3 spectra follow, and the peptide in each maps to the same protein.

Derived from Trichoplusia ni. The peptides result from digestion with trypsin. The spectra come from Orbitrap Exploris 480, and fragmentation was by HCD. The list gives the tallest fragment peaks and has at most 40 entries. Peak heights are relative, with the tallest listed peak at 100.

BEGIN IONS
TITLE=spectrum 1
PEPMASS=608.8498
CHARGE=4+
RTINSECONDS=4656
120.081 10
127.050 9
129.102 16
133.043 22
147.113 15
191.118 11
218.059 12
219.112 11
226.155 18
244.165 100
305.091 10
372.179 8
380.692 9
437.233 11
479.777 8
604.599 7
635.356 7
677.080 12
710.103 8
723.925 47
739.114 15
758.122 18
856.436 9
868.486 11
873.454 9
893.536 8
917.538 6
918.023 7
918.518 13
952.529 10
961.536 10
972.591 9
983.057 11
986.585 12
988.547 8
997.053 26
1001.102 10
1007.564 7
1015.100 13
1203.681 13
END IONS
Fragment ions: {"147.113": "y1 +K", "244.165": "y2 +P", "723.925": "y15^2+", "677.080": "y20^3+", "710.103": "y21^3+ +V", "739.114": "y22^3+ +S", "758.122": "y23^3+ +G", "218.059": "b2 +C[Carbamidomethyl]G", "305.091": "b3 +S", "380.692": "b7^2+", "873.454": "b8 +L", "437.233": "b8^2+", "868.486": "b17^2+", "918.023": "b18^2+ +V", "961.536": "b19^2+ +S", "997.053": "b20^2+ +A", "129.102": "y1-18", "226.155": "y2-18", "372.179": "b7-17^2+", "856.436": "b8-17", "952.529": "b19-18^2+", "988.547": "b20-17^2+", "133.043": "a1", "604.599": "prec-17^4+", "918.518": "b18^2+ isotope"}
Assignment: C[Carbamidomethyl]GSVTVRLIPAPRGTGIVSAPVPK
Assignment confidence: almost certain, 99%
Alternatives: nothing close

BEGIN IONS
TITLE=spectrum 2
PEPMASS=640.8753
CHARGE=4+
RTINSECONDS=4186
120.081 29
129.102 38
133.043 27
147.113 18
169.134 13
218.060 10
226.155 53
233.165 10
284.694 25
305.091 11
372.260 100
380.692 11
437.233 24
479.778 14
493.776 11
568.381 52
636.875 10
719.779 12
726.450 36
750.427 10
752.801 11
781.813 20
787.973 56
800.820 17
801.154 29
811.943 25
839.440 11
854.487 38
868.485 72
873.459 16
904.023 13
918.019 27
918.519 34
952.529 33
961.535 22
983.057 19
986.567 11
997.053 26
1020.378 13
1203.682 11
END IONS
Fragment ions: {"147.113": "y1 +K", "372.260": "y3 +PK", "568.381": "y5 +PV", "284.694": "y5^2+", "726.450": "y7 +SA", "787.973": "y16^2+", "719.779": "y21^3+", "752.801": "y22^3+ +V", "781.813": "y23^3+ +S", "800.820": "y24^3+ +G", "218.060": "b2 +C[Carbamidomethyl]G", "305.091": "b3 +S", "380.692": "b7^2+", "873.459": "b8 +L", "437.233": "b8^2+", "493.776": "b9^2+ +I", "811.943": "b16^2+", "868.485": "b17^2+ +I", "918.019": "b18^2+ +V", "961.535": "b19^2+ +S", "997.053": "b20^2+ +A", "129.102": "y1-18", "952.529": "b19-18^2+", "133.043": "a1", "226.155": "int(PK)", "801.154": "y24^3+ isotope", "918.519": "b18^2+ isotope"}
Assignment: C[Carbamidomethyl]GSVTVRLIPAPRGTGIVSAPVPKK
Assignment confidence: almost certain, 99%
Alternatives: nothing close

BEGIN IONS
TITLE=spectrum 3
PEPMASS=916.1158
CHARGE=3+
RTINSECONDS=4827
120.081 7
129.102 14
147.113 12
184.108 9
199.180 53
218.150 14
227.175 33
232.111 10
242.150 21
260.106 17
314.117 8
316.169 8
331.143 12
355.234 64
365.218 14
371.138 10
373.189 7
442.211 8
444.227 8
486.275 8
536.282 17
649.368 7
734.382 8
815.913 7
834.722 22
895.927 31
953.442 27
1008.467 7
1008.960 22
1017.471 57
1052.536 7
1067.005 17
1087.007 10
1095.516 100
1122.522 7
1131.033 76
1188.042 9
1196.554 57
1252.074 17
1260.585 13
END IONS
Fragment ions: {"147.113": "y1 +K", "218.150": "y2 +A", "365.218": "y3 +F", "536.282": "y5 +GN", "649.368": "y6 +L", "1052.536": "y11", "734.382": "y15^2+", "815.913": "y16^2+ +Y", "895.927": "y17^2+ +C[Carbamidomethyl]", "953.442": "y18^2+ +D", "1017.471": "y19^2+ +Q", "1067.005": "y20^2+ +V", "1095.516": "y21^2+ +G", "1131.033": "y22^2+ +A", "1196.554": "y23^2+ +M", "1260.585": "y24^2+ +Q", "227.175": "b2 +LL", "355.234": "b3 +Q", "486.275": "b4 +M", "129.102": "y1-18", "1008.467": "y19-18^2+", "1008.960": "y19-17^2+", "1087.007": "y21-17^2+", "1122.522": "y22-17^2+", "1188.042": "y23-17^2+", "1252.074": "y24-17^2+", "199.180": "a2", "232.111": "int(QM-28)", "242.150": "int(LQ)", "260.106": "int(QM)", "331.143": "int(QMA)", "373.189": "int(LQM)", "444.227": "int(LQMA)", "120.081": "F immonium"}
Assignment: LLQMAGVQDC[Carbamidomethyl]YTSARGSTGTLGNFAK
Assignment confidence: almost certain, 99%
Alternatives: nothing close

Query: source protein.
Small ribosomal subunit protein uS5 (LOC113507345, A0A7E5WYR8).

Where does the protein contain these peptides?
CGSVTVRLIPAPRGTGIVSAPVPK (178-201), CGSVTVRLIPAPRGTGIVSAPVPKK (178-202), LLQMAGVQDCYTSARGSTGTLGNFAK (203-228).

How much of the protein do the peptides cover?
20% (51 of 261 residues).